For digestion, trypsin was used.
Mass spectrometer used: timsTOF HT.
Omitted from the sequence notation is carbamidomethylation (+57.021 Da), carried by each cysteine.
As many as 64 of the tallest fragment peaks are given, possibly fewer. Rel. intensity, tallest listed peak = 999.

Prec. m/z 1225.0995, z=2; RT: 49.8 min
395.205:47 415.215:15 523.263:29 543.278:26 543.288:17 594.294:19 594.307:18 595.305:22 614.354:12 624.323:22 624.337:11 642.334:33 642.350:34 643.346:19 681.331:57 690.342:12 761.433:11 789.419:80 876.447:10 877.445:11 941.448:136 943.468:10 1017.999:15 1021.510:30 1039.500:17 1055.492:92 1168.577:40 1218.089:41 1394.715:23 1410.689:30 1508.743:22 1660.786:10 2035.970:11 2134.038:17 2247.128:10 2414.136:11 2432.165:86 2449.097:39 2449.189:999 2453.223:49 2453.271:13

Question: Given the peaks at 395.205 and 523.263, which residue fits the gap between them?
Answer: The gap amounts to 128.058; the matching residue is glutamine (Q) at residue mass 128.059.

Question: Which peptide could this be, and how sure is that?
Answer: SDIVQVFSYNQINPYSAQGYR
Match probability: 0.99
Also possible: none

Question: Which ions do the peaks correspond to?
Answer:
m/z 395.205: y3
m/z 415.215: b4
m/z 523.263: y4
m/z 543.278: b5
m/z 594.294: y5
m/z 614.354: a6
m/z 624.337: b6-H2O
m/z 642.350: b6
m/z 681.331: y6
m/z 789.419: b7
m/z 876.447: b8
m/z 877.445: b8 isotope
m/z 941.448: y8
m/z 1017.999: y17++
m/z 1021.510: b9-H2O
m/z 1039.500: b9
m/z 1055.492: y9
m/z 1168.577: y10
m/z 1394.715: b12
m/z 1410.689: y12
m/z 1508.743: b13
m/z 1660.786: y14
m/z 2134.038: y18
m/z 2247.128: y19
m/z 2449.189: prec

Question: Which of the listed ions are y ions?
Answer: y3, y4, y5, y6, y8, y9, y10, y12, y14, y17, y18 and y19.